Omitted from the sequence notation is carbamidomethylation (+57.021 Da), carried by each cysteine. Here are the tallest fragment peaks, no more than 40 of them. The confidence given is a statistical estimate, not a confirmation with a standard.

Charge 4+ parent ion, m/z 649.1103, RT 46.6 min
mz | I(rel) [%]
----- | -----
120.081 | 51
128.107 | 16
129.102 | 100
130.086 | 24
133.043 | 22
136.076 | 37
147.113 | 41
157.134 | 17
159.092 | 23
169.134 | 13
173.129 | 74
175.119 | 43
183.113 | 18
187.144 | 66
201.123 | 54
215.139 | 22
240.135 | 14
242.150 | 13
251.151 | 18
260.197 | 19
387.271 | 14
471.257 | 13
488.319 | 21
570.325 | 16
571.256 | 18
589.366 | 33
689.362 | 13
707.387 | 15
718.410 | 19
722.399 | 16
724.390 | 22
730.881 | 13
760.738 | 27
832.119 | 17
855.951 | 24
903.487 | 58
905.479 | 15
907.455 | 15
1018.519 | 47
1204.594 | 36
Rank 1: VTLDGGKLVHLQKWDGQETTLVR
Estimated confidence: 0.99
Elemental formula: C115H189N33O35
Theoretical neutral mass: 2592.4024 Da
Intensity explained: 59%
Bonds covered: 15 of 22
Protein: Fatty acid-binding protein, heart (FABP3, P05413)
Assignments: y1 175.119 | y3 387.271 | y4 488.319 | y5 589.366 | y6 718.410 | y8 903.487 | y9 1018.519 | y10 1204.594 | y12 2+ 730.881 | y14 2+ 855.951 | y15 2+ 905.479 | y19 3+ 722.399 | y20 3+ 760.738 | y22 3+ 832.119 | b2 201.123 | b2-H2O 183.113 | a2 173.129 | internal TL-CO 187.144 | internal TL 215.139 | internal LQ 242.150 | internal HL 251.151 | Imm-W 159.092

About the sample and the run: The sample was obtained from Homo sapiens. Ion dissociation was performed by HCD.